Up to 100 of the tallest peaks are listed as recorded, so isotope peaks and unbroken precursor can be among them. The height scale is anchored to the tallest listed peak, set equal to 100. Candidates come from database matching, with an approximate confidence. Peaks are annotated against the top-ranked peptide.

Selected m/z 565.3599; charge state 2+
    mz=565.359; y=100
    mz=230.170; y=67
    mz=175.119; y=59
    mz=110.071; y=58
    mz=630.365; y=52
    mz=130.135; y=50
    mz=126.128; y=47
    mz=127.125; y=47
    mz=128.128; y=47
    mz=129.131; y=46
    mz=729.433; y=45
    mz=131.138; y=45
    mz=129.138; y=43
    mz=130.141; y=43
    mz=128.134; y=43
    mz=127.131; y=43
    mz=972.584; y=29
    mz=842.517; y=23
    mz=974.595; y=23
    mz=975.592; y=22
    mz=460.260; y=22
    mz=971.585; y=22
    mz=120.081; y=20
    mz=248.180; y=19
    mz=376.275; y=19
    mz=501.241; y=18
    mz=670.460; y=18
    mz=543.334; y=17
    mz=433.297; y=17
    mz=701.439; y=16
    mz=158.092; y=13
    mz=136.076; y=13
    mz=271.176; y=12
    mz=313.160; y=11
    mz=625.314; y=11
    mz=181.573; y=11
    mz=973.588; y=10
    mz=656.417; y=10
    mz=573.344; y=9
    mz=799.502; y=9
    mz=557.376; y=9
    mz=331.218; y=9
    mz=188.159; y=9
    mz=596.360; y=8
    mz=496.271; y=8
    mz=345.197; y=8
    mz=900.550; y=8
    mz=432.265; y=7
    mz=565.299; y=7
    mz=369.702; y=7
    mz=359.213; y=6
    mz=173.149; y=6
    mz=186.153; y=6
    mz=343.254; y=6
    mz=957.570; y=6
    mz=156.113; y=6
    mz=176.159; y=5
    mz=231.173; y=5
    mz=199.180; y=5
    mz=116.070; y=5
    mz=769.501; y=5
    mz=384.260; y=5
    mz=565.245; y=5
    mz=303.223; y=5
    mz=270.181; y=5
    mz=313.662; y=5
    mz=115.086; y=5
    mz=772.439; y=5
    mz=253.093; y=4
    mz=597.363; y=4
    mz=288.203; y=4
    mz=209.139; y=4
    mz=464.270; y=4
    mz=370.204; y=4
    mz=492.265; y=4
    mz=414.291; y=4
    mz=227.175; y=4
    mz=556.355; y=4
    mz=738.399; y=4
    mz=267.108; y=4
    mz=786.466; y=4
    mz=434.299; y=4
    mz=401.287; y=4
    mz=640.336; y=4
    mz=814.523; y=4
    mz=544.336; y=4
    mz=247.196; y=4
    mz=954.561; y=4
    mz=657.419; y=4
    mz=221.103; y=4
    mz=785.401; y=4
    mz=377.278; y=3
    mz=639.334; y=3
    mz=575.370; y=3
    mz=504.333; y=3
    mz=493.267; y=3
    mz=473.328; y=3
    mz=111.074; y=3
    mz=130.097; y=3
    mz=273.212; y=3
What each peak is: 126.128 [tag reporter], 127.125 [tag reporter], 127.131 [tag reporter], 128.128 [tag reporter], 128.134 [tag reporter], 129.131 [tag reporter], 129.138 [tag reporter], 130.135 [tag reporter], 130.141 [tag reporter], 131.138 [tag reporter], 158.092 [y1-NH3], 175.119 [y1], 230.170 [whole tag], 231.173 [whole tag M+1], 270.181 [internal IGV], 271.176 [y2-NH3], 288.203 [y2], 303.223 [a1], 331.218 [b1], 384.260 [y3-NH3], 401.287 [y3], 432.265 [a2], 460.260 [b2], 556.355 [p-H2O++], 557.376 [y5], 565.359 [p++], 573.344 [b3], 630.365 [b4], 670.460 [y6], 701.439 [a5], 729.433 [b5], 799.502 [y7], 814.523 [a6], 842.517 [b6]
Proposed peptide: [TMT6plex]-TEIGVLLR
ID confidence: 0.99
Calculated monoisotopic mass: 1128.7069 Da | Error: -1.5 ppm | Explained intensity: 63% | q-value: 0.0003 | Source protein: Calcium/calmodulin-dependent protein kinase type IV (Camk4, P08414) | Protein's organism: Mus musculus
Apparently also in the isolation window: [TMT6plex]-LAELLLEHDAHPNAAGK[TMT6plex] [z=4] - 376.275 [y1], 414.291 [b2], 433.297 [y2], 504.333 [y3], 543.334 [b3], 575.370 [y4], 656.417 [b4], 769.501 [b5], 786.466 [y6]

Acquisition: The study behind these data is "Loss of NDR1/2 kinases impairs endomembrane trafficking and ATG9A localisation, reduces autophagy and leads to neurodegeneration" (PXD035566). The analysed material came from Mus musculus. The sample: strain: C57BL/6J background; material: hippocampus; time: postnatal day 20; extract: total proteome (phospho-enrichment flow-through), high-pH reversed-phase fraction; tmt mix: 5 control and 5 Ndr1/2 double knockout hippocampi; fraction: high-pH fraction 4. The protease used was trypsin. Precursors were fragmented using HCD; instrument: Orbitrap Eclipse.